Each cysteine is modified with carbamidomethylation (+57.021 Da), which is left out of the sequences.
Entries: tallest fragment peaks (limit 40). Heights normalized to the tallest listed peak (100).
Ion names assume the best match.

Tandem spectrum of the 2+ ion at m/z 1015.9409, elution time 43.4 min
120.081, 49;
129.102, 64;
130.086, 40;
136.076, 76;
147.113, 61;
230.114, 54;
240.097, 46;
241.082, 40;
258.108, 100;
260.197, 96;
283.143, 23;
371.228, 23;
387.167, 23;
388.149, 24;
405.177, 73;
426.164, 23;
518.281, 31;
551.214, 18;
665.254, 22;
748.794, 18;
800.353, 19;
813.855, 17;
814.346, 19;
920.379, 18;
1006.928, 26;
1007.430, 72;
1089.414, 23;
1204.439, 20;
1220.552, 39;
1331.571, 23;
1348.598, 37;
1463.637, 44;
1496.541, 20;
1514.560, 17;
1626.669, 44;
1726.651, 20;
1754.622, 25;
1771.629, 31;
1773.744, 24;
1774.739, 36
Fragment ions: F immonium 120.081, y1-H2O 129.102, y1-NH3 130.086, Y immonium 136.076, y1 147.113, a2 230.114, b2-H2O 240.097, b2-NH3 241.082, b2 258.108, y2 260.197, y3-H2O 371.228, b3-H2O 387.167, b3-NH3 388.149, b3 405.177, internal FYD 426.164, y4 518.281, b4-NH3 551.214, b5-H2O 665.254, b11-NH3^2 748.794, y12^2 813.855, prec-H2O^2 1006.928, prec-NH3^2 1007.430, y9 1220.552, y10-NH3 1331.571, y10 1348.598, y11 1463.637
Suggested sequence: QEFYDQCQREEEELK
Posterior probability: 0.99
Error: -0.7 ppm | Backbone bonds with an ion: 8 of 14 | Protein: Septin-14 (SEPTIN14, Q6ZU15) | Species: Homo sapiens | Stretches of unproven order: Q1-E2, C7-E11

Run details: Taxonomy: Homo sapiens. Protease used: trypsin. The data were collected using HCD fragmentation.